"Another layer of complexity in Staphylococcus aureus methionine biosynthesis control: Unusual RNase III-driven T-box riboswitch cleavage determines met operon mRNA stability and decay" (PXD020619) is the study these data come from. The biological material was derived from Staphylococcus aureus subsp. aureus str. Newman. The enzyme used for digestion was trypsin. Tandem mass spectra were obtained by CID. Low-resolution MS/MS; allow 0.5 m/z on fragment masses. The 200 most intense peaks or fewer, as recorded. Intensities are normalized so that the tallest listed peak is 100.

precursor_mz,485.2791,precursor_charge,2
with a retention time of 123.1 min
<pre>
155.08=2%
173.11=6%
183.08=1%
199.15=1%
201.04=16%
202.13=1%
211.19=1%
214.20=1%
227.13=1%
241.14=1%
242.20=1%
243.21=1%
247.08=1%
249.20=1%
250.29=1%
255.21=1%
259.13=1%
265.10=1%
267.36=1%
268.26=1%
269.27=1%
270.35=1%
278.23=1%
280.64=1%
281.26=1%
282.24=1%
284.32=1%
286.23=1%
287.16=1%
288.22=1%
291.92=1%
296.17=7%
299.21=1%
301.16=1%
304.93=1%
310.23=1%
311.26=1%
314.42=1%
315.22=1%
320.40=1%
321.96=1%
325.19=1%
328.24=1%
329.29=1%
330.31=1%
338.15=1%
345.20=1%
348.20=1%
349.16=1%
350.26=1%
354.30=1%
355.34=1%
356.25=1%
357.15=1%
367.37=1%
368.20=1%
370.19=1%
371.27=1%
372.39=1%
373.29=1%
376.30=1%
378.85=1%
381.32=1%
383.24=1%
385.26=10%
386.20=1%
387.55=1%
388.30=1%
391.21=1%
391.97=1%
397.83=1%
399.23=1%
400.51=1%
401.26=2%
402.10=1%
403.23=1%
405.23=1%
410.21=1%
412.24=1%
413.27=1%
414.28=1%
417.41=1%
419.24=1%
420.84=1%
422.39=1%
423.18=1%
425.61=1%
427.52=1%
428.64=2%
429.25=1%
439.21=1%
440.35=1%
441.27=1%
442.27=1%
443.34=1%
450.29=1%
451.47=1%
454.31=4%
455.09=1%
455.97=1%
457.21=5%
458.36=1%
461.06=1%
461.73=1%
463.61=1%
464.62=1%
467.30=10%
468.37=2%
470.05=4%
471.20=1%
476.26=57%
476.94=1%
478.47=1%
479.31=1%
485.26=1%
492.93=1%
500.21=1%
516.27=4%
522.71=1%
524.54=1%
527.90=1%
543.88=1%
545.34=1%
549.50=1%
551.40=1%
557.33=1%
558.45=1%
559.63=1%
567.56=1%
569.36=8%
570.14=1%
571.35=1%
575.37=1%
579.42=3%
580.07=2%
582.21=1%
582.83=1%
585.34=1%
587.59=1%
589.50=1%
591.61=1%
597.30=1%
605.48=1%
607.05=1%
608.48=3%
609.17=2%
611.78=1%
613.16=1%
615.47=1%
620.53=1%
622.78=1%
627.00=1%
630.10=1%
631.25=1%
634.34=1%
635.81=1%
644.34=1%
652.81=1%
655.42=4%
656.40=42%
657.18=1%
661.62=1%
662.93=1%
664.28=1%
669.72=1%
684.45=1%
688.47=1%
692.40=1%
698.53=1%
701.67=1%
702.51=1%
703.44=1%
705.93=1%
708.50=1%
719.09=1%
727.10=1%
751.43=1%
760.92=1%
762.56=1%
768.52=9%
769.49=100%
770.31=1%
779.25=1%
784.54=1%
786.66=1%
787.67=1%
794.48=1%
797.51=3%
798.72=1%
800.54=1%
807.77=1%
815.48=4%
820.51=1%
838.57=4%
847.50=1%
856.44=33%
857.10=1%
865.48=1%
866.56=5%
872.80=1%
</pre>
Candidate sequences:
1. LSLSDWLK[+8.0142], high
Modified residues: a heavy SILAC label on K8; Molecular formula: C39[13C]6H72N8[15N]2O13; Calculated monoisotopic mass: 968.5422 Da; Intensity explained: 69%; Cleavages seen: 6 of 7; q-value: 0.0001; From protein: NmrA-like domain-containing protein (NWMN_2475, A0A0H3KAP5); Protein positions: 260-267
Fragment annotation:
a2: 173.11
b2: 201.04
b3-H2O: 296.17
y6(2+): 385.26
b4: 401.26
b4 isotope: 402.10
y3: 454.31
parent-H2O(2+): 476.26
b5: 516.27
y4: 569.36
y5: 656.40
y6: 769.49
y6 isotope: 770.31
b7-H2O: 797.51
b7: 815.48
y7-H2O: 838.57
y7: 856.44